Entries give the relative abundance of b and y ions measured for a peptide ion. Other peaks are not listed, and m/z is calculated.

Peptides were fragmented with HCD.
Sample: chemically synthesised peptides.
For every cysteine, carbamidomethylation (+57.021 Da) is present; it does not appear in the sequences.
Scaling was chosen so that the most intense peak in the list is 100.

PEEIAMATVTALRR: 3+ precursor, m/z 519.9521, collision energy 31
175.119|9.0 (y1),227.103|28.0 (b2)
308.698|1.0 (y5^2),356.145|22.0 (b3)
408.756|2.0 (y7^2),444.275|5.0 (y8^2)
469.229|4.0 (b4),509.795|13.0 (y9^2)
540.266|2.0 (b5),545.313|45.0 (y10^2)
601.856|38.0 (y11^2),616.389|3.0 (y5)
666.377|100.0 (y12^2),730.898|82.0 (y13^2)